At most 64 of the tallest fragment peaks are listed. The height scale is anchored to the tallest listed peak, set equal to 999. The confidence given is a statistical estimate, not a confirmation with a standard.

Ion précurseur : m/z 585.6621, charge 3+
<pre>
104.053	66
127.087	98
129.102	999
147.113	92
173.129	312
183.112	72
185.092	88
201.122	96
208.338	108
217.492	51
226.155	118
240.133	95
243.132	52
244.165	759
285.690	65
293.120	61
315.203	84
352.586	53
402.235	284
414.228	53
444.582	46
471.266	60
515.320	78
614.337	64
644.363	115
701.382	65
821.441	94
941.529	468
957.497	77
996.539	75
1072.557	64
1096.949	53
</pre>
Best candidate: LSGPSLKMPSLEISAPK, very strong, 99%
Formula: C78H135N19O24S; Calculated mass: 1753.9648 Da; Mass error: -0.2 ppm; Matched intensity: 83%; From protein: Neuroblast differentiation-associated protein AHNAK (AHNAK, Q09666); Protein positions: 4899-4915; Protein's organism: Homo sapiens
Fragment ions: y1-H2O = 129.102, y2 = 244.165, y9 = 941.529, a2 = 173.129, y4 = 402.235, y2-H2O = 226.155, y6 = 644.363, b2 = 201.122, b3-H2O = 240.133, y16 2+ = 821.441, y1 = 147.113, int(PS) = 185.092, y3 = 315.203, y5 = 515.320, b2-H2O = 183.112, immonium M = 104.053, y10 = 1072.557, y9 2+ = 471.266, y8-NH3 2+ = 414.228, int(LE) = 243.132

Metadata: The sample derives from Homo sapiens. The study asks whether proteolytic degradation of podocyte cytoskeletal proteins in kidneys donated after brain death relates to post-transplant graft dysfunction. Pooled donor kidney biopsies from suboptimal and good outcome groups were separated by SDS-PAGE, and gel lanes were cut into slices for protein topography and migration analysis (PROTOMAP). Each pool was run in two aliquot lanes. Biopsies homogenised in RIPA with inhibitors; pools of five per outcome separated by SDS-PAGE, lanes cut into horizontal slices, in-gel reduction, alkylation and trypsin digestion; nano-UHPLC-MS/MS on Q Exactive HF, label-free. Recorded for this sample: run type: fraction series; material: kidney cortex biopsy, pooled; fraction: gel slice 01. Protease used: trypsin. The mass spectrometer was Q Exactive HF.